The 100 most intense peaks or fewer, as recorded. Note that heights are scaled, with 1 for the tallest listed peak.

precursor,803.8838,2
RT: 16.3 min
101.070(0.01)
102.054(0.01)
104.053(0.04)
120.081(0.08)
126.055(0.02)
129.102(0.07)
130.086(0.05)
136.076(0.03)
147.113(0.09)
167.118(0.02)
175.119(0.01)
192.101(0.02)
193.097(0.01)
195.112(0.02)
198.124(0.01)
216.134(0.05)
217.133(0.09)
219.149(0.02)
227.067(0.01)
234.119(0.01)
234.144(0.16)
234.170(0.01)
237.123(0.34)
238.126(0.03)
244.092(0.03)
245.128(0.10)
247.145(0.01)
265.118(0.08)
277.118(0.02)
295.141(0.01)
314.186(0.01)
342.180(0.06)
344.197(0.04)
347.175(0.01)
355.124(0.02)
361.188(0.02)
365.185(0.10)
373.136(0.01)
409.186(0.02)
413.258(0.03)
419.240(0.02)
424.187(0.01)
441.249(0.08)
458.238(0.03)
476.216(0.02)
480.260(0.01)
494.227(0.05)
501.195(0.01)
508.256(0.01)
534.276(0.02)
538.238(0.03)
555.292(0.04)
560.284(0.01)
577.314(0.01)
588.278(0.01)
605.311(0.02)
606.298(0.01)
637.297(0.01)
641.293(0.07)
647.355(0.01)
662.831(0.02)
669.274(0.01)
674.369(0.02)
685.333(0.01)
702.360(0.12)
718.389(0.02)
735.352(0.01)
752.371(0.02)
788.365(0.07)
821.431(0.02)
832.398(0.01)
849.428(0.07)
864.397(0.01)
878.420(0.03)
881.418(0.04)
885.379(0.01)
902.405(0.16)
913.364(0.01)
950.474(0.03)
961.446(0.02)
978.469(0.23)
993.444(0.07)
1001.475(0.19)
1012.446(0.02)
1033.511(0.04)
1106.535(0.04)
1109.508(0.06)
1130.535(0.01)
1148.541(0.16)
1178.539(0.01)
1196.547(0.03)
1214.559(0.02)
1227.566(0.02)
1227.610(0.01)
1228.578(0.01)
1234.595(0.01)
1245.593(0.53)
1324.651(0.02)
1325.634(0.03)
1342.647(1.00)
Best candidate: TYPPFVNFFEMSK (0.99)
Modifications: none | Chemical formula: C78H107N15O20S | Explained intensity: 76% | Backbone bonds with an ion: 11 of 12 | Precursor neutral mass: 1605.753 Da | Order not shown by the fragments: T1-Y2
Annotated peaks: 102.05 immonium E, 104.05 immonium M, 120.08 immonium F, 129.10 y1-18, 130.09 y1-17, 136.08 immonium Y, 147.11 y1, 167.12 int(PP-28), 195.11 int(PP), 216.13 y2-18, 217.13 int(PF-28), 219.15 int(FV-28), 234.14 y2, 237.12 a2, 238.13 a2 isotope, 245.13 int(PF), 247.15 int(FV), 265.12 b2, 277.12 int(FE), 295.14 int(FF), 342.18 int(PPF), 344.20 int(PFV), 347.18 y3-18, 361.19 int(FVN), 365.19 y3, 409.19 int(NFF), 424.19 int(FFE), 441.25 int(PPFV), 458.24 int(PFVN), 476.22 y4-18, 494.23 y4, 508.26 int(FVNF), 555.29 int(PPFVN), 588.28 b5-18, 605.31 int(PFVNF), 641.29 y5, 702.36 int(PPFVNF), 752.37 int(PFVNFF), 788.37 y6, 885.38 y7-17, 902.41 y7, 1001.48 y8, 1130.54 y9-18, 1148.54 y9, 1245.59 y10, 1342.65 y11

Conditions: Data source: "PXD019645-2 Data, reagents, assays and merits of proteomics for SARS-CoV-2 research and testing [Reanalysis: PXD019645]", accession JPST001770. Cell line proteomes, deep-scale with peptide fractionation; LC-MS/MS on an Orbitrap Fusion Lumos; reanalysed with MaxQuant. Peptides were generated by digestion with trypsin. Acquisition was done on Orbitrap Fusion Lumos.